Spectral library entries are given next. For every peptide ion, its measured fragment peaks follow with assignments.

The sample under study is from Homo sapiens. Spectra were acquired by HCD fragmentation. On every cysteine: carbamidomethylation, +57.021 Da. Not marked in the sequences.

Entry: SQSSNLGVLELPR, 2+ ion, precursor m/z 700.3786
129.066 11
164.034 22
171.076 12
175.119 69 y1
181.060 136
198.087 19 b2-H2O
199.071 107 b2-NH3
215.391 12
216.098 368 b2
228.134 13 internal NL
255.145 96 y2-NH3
268.091 58
271.103 15 internal SSN-H2O
272.172 218 y2
285.120 67 b3-H2O
286.101 16 b3-NH3
289.114 34 internal SSN
303.128 109 b3
337.115 15
372.150 71 b4-H2O
374.202 17
382.132 19
385.255 236 y3
402.196 25 internal SSNL
469.169 60
487.180 78 b5-NH3
514.300 150 y4
572.265 31
599.271 24
617.292 59 b6
627.382 368 y5
726.445 182 y6
783.472 999 y7
896.555 218 y8
1010.599 217 y9
1097.630 229 y10
1167.643 33 y11-NH3
1184.664 727 y11
Confidence: 99%

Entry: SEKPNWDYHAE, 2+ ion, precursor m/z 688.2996
110.071 196 imm. H
120.081 22
129.102 999
136.075 79 imm. Y
137.116 12
189.087 59 a2
212.103 15 internal PN
217.081 50 b2
219.097 73 y2
229.512 12
240.134 66
280.131 10
301.128 53 internal NW
327.165 20 b3-H2O
345.176 40 b3
356.156 143 y3
357.065 15
372.166 24 internal YHA
457.218 10
471.215 21
506.739 15
513.210 53 internal PNWD
516.216 20 y8²⁺
519.218 99 y4
522.744 12
565.259 82
565.754 15
571.256 15 y9-H2O²⁺
575.437 12
579.254 118 b9²⁺
579.755 121 b9²⁺ isotope
580.260 191 y9²⁺
614.769 68 b10²⁺
634.245 22 y5
641.303 18
655.846 61
656.340 13
676.269 25 internal PNWDY
679.292 19 precursor-H2O²⁺
679.795 23 precursor-H2O²⁺ isotope
718.353 15
804.362 43
813.328 86 internal PNWDYH
820.320 38 y6
823.385 15
824.390 23
844.422 14
856.352 16
857.375 68 b7
884.370 104
934.361 38 y7
979.468 12
980.471 43
1013.403 17 y8-H2O
1014.401 20 y8-NH3
1020.450 82
1021.433 49
1031.421 470 y8
1129.508 14 a9
1157.495 24 b9
1246.248 14
Confidence: 99%

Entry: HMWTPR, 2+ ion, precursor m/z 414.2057
110.066 43
110.072 976 imm. H
120.082 233
129.054 46
129.103 171
130.087 33
136.077 63
138.067 35
147.114 59
158.101 45
161.093 125
175.120 138 y1
183.151 46
193.110 673
199.109 43 internal TP
199.181 88
201.125 63
203.122 147
213.994 39
216.099 29
227.177 30
231.115 62
235.109 139
240.136 40
241.114 133 a2
244.094 44
249.125 50
250.990 45
252.137 34
253.095 181
255.147 211 y2-NH3
269.108 411 b2
272.174 118 y2
275.212 35
284.011 45
308.120 42
308.173 57
321.968 32
329.194 32
356.196 39 y3-NH3
373.223 110 y3
390.226 37
406.573 45
437.181 41 b3-H2O
440.222 36
442.268 38
454.277 60
463.234 122
470.265 146
474.281 28
495.738 37
496.232 47
505.747 52
515.277 179
541.293 143 y4-H2O
559.304 889 y4
603.326 41
646.325 82
690.344 999 y5
731.253 183
732.365 88
749.370 46
779.440 51
863.420 102
Confidence: 99%

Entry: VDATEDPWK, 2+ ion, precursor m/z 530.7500
102.055 132 imm. E
104.053 84
110.071 208
115.086 51
120.081 320
129.102 291 y1-H2O
130.050 30
130.086 104 y1-NH3
133.086 127
136.076 370
137.103 52
137.116 164
143.118 149
147.112 189 y1
155.128 101
157.133 58
159.091 75 imm. W
169.097 290
171.149 32
173.092 62 internal AT
173.128 74
175.119 56
181.060 64
185.128 74
187.108 470 a2
200.139 47
201.124 104
207.112 29
213.087 69 internal DP
215.102 804 b2
229.118 47
235.091 52
244.165 71
267.148 52
268.152 53
277.118 59
284.140 141 internal PW
286.138 102 b3
288.201 57
327.200 59
333.191 72 y2
369.175 30 b4-H2O
399.155 30
430.244 786 y3
466.731 74
472.213 30 y8-H2O²⁺
545.270 170 y4
564.285 29
567.276 63
606.272 32
656.307 30 y5-H2O
673.294 29
674.315 230 y5
677.308 80
709.386 31
748.344 79
775.361 383 y6
828.384 73 y7-H2O
846.398 999 y7
875.386 54
932.446 58
943.420 96 y8-H2O
944.403 66 y8-NH3
961.425 728 y8
Confidence: 99%